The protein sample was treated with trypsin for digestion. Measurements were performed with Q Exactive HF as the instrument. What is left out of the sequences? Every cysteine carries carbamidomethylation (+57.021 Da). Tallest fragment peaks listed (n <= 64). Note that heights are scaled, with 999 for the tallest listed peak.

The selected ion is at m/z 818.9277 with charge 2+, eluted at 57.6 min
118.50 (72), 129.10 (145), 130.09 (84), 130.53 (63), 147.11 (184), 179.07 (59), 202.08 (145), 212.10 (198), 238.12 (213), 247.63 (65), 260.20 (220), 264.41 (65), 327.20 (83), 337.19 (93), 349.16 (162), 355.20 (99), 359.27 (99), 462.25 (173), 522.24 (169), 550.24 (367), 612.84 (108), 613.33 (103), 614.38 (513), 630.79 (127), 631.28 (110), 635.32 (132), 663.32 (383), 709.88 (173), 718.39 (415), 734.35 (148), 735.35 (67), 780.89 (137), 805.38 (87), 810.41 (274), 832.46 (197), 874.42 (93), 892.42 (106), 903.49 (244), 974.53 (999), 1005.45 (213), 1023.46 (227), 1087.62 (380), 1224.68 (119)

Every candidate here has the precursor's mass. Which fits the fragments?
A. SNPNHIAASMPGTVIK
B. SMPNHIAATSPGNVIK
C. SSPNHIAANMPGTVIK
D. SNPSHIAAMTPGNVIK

Answer: A (SNPNHIAASMPGTVIK).

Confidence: firm
What each peak is: {"974.53": "y10", "614.38": "y6", "718.39": "y14++", "663.32": "b6", "1087.62": "y11", "550.24": "b5", "810.41": "parent-NH3++", "903.49": "y9", "1023.46": "b10", "260.20": "y2", "1005.45": "b10-H2O", "212.10": "internal NP", "832.46": "y8", "147.11": "y1", "462.25": "internal PNHI", "709.88": "y14-NH3++", "522.24": "a5", "349.16": "internal PNH", "734.35": "b7", "202.08": "b2", "129.10": "y1-H2O", "635.32": "a6", "630.79": "b13-H2O++", "1224.68": "y12", "631.28": "b13-NH3++", "612.84": "y12++", "892.42": "b9", "355.20": "internal PGTV", "359.27": "y3", "874.42": "b9-H2O", "805.38": "b8", "130.09": "y1-NH3"}